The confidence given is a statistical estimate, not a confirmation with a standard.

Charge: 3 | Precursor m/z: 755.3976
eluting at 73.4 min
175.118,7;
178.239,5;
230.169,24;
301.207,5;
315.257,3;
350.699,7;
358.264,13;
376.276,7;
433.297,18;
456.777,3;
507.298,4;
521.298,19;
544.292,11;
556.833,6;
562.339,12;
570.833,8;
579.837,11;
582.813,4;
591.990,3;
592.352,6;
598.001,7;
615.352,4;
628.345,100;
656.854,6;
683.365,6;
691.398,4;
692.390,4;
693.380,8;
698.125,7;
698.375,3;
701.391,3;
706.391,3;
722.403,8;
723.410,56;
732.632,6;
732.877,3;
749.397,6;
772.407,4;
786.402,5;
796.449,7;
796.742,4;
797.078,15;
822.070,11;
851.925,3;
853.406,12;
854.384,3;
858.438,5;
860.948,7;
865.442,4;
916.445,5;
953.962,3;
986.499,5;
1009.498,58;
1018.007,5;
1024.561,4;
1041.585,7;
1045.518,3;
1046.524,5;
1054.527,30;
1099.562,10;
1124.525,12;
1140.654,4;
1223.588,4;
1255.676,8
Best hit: [TMT6plex]-AQDRIVEVN[Deamidated]GVC[Carbamidomethyl]MEGK[TMT6plex]
Estimated confidence: 99%
Mods: a TMT 6/10/11-plex tag on the N-terminus, deamidation on N9, carbamidomethylation on C12 and a TMT 6/10/11-plex tag on K16; Theoretical neutral mass: 2263.1706 Da; Matched intensity: 60%; Cleavages seen: 13 of 15; From protein: Na(+)/H(+) exchange regulatory cofactor NHE-RF (SLC9A3R1, A0ABI8AF27); Species: Felis catus
Assignments: {"376.276": "y1", "433.297": "y2", "562.339": "y3", "693.380": "y4", "853.406": "y5", "1009.498": "y7", "1124.525": "y8", "1223.588": "y9", "860.948": "y13²⁺", "301.207": "b1", "544.292": "b3", "350.699": "b4²⁺", "456.777": "b6²⁺", "1041.585": "b7", "521.298": "b7²⁺", "1140.654": "b8", "570.833": "b8²⁺", "1255.676": "b9", "628.345": "b9²⁺", "656.854": "b10²⁺", "706.391": "b11²⁺", "786.402": "b12²⁺", "851.925": "b13²⁺", "916.445": "b14²⁺", "358.264": "y1-H2O", "683.365": "b4-NH3", "796.449": "b5-NH3", "1024.561": "b7-NH3", "749.397": "precursor-H2O³⁺", "230.169": "tag ion"}

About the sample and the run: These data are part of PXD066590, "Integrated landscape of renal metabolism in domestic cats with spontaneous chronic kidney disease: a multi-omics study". Species: Felis catus. The protein sample was treated with trypsin for digestion. The measurements were made on Orbitrap Fusion Lumos.